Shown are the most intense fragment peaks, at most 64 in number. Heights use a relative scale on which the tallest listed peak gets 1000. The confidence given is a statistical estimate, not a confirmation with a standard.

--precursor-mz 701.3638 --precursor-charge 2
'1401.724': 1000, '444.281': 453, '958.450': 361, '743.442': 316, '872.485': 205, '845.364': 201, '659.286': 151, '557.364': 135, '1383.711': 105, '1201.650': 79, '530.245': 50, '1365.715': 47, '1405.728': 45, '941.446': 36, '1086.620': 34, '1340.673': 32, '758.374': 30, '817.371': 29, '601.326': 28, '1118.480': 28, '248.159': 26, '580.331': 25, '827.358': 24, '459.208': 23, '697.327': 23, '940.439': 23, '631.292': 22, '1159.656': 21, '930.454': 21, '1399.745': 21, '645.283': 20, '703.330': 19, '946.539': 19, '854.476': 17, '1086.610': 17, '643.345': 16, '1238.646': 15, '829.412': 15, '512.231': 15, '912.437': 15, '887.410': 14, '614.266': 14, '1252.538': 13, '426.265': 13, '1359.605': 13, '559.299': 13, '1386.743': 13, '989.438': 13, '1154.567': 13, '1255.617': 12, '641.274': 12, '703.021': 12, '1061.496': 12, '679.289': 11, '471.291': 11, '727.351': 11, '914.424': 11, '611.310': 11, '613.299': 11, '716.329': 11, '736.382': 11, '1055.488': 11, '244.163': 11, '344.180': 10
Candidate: AEDK[+86.0368]EWIPVTK (90%)
Modified residues: hydroxyisobutyrylation on K4 | Mass error: -4.1 ppm | Cleavages seen: 8 of 10 | From protein: Small ribosomal subunit protein uS5 (Rps2, P25444) | Residues: 55-65 | Organism: Mus musculus | Observed mass: 1400.713 Da
Explained peaks:
1401.724 → precursor
444.281 → y4
958.450 → b7
743.442 → y6
872.485 → y7
845.364 → b6
659.286 → b5
557.364 → y5
1201.650 → y9
530.245 → b4
1086.620 → y8
817.371 → a6
601.326 → y9^2
248.159 → y2
827.358 → b6-H2O
459.208 → EDK[+86.0368] internal
940.439 → b7-H2O
631.292 → a5
930.454 → a7
645.283 → DK[+86.0368]EW internal
854.476 → y7-H2O
643.345 → K[+86.0368]EWI internal
512.231 → b4-H2O
426.265 → y4-H2O
1154.567 → b9
1255.617 → b10
641.274 → b5-H2O
344.180 → K[+86.0368]E internal

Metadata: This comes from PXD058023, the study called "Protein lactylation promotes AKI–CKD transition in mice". In terms of species, the sample is from Mus musculus. Experimental condition: material: kidney. enzyme=trypsin. These spectra were measured on timsTOF Pro. Where isotope peaks gave a fragment's charge, it was converted to its singly charged m/z.